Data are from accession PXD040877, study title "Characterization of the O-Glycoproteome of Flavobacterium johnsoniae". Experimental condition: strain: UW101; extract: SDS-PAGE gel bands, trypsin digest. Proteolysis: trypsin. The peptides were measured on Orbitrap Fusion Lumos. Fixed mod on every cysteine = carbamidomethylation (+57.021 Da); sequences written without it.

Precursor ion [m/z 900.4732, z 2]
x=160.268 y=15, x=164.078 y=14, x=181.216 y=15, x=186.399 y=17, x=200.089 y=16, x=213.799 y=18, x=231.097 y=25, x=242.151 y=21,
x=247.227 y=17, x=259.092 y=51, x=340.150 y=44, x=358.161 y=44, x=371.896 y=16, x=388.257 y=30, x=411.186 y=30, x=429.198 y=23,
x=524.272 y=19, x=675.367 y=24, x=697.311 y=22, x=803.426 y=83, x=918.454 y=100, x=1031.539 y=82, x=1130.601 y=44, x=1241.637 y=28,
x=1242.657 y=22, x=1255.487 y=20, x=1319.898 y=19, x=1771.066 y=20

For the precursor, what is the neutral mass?
Subtract 1.00728 from the m/z and multiply the result by 2: 1798.932 Da.

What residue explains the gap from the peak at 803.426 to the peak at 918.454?
A gap of 115.028 fits asparagine (N) with deamidation, residue mass 115.027.

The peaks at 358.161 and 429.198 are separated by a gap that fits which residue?
Between the peaks lies a gap of 71.037, matching alanine (A), for which the residue mass is 71.037.

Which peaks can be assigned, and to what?
388.257 = y4, 675.367 = y7 +TGE, 803.426 = y9 +GA, 918.454 = y10 +N[+0.9840], 1031.539 = y11 +I, 1130.601 = y12 +V, 259.092 = b2 +EE, 358.161 = b3 +V, 429.198 = b4 +A, 1241.637 = y13-NH3, 340.150 = b3-H2O, 411.186 = b4-H2O, 524.272 = b5-H2O, 231.097 = a2, 242.151 = int. LQ

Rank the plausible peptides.
#1 EEVALQVIN[+0.9840]GATGEALGK [99%]

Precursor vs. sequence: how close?
The error is +0.3 ppm, given a calculated m/z of 900.4729.

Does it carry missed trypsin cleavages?
None.

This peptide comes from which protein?
PgPepO oligopeptidase peptidase family M13 (Fjoh_0959, A5FLC8), residues 362 to 379.

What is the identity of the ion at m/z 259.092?
The peak at m/z 259.092 is b2: the first 2 residues (EE), charge 1+.